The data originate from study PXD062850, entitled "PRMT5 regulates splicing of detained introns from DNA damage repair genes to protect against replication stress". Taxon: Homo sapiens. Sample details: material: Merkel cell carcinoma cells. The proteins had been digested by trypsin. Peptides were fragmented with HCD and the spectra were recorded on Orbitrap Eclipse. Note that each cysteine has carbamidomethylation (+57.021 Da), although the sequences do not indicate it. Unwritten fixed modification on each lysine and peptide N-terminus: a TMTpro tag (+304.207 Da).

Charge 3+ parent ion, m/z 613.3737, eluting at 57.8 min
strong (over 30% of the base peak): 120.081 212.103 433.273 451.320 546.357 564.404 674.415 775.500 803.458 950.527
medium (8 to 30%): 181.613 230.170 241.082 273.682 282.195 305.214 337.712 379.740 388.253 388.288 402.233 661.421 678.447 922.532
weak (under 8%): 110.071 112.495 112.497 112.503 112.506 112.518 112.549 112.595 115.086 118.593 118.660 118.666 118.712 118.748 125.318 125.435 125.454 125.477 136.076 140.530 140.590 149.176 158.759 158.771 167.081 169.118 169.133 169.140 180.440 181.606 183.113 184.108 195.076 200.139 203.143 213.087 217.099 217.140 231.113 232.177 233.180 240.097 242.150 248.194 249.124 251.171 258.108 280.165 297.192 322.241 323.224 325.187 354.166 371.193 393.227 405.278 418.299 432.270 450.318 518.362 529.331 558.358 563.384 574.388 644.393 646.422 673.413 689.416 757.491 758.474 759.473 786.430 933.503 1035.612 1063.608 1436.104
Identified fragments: 451.320 -> y1, 564.404 -> y2, 678.447 -> y3, 775.500 -> y4, 388.253 -> y4^2, 433.273 -> b1, 546.357 -> b2, 674.415 -> b3, 803.458 -> b4, 950.527 -> b5, 1063.608 -> b6, 661.421 -> y3-17, 757.491 -> y4-18, 758.474 -> y4-17, 379.740 -> y4-17^2, 529.331 -> b2-17, 786.430 -> b4-17, 933.503 -> b5-17, 405.278 -> a1, 518.362 -> a2, 646.422 -> a3, 922.532 -> a5, 1035.612 -> a6, 184.108 -> int. PN-28, 212.103 -> int. PN, 240.097 -> int. QE-18, 242.150 -> int. LQ, 258.108 -> int. QE, 325.187 -> int. IPN, 371.193 -> int. LQE, 120.081 -> F immonium, 305.214 -> intact tag
Sequence: QLQEFIPNIK (secure, 99%)
PTMs: only the fixed ones
Precursor mass error: +1.9 ppm
From protein: Transcription termination factor 1 (TTF1, Q15361)
Organism: Homo sapiens
Observed mass: 1837.099 Da
Order not fixed by the main ion series: none